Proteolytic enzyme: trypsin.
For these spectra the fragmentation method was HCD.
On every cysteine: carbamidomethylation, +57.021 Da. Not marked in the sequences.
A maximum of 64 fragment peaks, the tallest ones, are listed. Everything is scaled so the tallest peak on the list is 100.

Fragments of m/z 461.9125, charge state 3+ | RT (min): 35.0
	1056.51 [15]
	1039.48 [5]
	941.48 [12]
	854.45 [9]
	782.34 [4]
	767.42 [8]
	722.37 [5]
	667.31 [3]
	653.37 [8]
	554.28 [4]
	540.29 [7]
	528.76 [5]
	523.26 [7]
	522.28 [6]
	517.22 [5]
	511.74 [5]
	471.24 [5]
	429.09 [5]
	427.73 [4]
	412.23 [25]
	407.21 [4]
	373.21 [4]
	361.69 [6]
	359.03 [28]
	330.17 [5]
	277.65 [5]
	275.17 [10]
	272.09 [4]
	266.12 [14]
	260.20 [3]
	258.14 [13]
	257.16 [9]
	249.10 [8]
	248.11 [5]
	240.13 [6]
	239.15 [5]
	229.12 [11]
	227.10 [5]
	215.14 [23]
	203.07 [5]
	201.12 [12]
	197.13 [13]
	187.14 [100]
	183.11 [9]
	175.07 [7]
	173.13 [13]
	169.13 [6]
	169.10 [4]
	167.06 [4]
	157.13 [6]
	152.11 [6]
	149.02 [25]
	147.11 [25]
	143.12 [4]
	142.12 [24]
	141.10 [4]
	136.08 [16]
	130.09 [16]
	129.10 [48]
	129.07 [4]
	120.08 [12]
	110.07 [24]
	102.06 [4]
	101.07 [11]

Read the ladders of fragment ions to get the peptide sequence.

A precursor at m/z 461.9125 with charge 3+ means a neutral mass of 1382.716 Da.

Starting from water plus a proton (19.018), the y series reads from the C-terminus:
y1 147.11: +128.09 = K
y2 275.17: +128.06 = Q
y3 412.23: +137.06 = H
y4 540.29: +128.06 = Q
y5 653.37: +113.08 = L/I
y6 767.42: +114.05 = N
y7 854.45: +87.03 = S
y8 941.48: +87.03 = S
y9 1056.51: +115.03 = D
Delta (MH+ - last y): 327.21 = residues not identified by this step

Sequence with mass gaps: <gap 327.21>DSSNLQHQK. L = Leu or Ile.

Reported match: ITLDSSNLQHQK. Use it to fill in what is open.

- ITL: calculated 327.216, observed 327.21
Total: 1382.715 Da calculated, 1382.716 Da from the precursor.

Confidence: 99%
Peak identities:
- 101.07: Q immonium
- 110.07: H immonium
- 129.10: y1-18
- 130.09: y1-17
- 147.11: y1
- 175.07: int SS
- 187.14: a2
- 197.13: b2-18
- 201.12: int LD-28
- 203.07: int DS
- 215.14: b2
- 229.12: int LD
- 257.16: y2-18
- 258.14: y2-17
- 266.12: int QH
- 275.17: y2
- 330.17: int TLD
- 412.23: y3
- 427.73: y7^2+
- 471.24: y8^2+
- 522.28: y4-18
- 523.26: y4-17
- 528.76: y9^2+
- 540.29: y4
- 653.37: y5
- 767.42: y6
- 854.45: y7
- 941.48: y8
- 1039.48: y9-17
- 1056.51: y9